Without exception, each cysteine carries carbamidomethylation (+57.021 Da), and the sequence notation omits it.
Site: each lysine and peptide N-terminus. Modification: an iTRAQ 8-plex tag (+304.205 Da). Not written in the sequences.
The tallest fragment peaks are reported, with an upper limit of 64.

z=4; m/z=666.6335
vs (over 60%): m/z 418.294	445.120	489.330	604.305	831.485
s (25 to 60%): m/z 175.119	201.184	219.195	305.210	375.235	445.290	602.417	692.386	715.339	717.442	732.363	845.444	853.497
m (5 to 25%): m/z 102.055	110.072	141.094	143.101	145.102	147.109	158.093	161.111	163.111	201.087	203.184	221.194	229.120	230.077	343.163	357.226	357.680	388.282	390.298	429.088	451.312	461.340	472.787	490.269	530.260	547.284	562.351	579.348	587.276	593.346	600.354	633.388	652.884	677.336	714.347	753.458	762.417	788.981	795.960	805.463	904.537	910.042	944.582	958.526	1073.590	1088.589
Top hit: LAIDNLEKAELLQGGDSLR
Assignment confidence: confident
PTMs: only the fixed ones; Formula: C102[13C]14H199N31[15N]2O37; Calculated monoisotopic mass: 2662.5115 Da; Explained intensity: 64%; Bonds covered: 17 of 18; Precursor neutral mass: 2662.505 Da
Peak labels: 604.31 y6, 489.33 b2, 418.29 b1, 831.49 b5, 732.36 y7, 375.24 y3, 175.12 y1, 717.44 b4, 853.50 b10++, 602.42 b3, 305.21 whole tag, 715.34 y7-NH3, 845.44 y8, 633.39 int(EKA), 357.68 y7-H2O++, 958.53 y9, 714.35 y7-H2O, 230.08 int(DN), 944.58 b6, 102.06 Imm-E, 562.35 int(EK), 753.46 b8++, 547.28 y5, 201.09 int(AE), 788.98 b9++, 229.12 int(ID), 490.27 y4, 343.16 int(IDN), 530.26 y5-NH3, 158.09 y1-NH3, 390.30 a1, 357.23 y3-H2O, 795.96 y12++, 910.04 b11++, 587.28 y6-NH3, 461.34 a2

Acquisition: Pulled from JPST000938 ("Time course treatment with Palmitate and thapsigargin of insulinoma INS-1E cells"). The sample under study is from Rattus rattus. Recorded for this sample: material: INS-1E insulinoma cells; strain: INS-1E. Digestion of the proteins employed trypsin. MS2 spectra: HCD, acquired on LTQ Orbitrap Velos.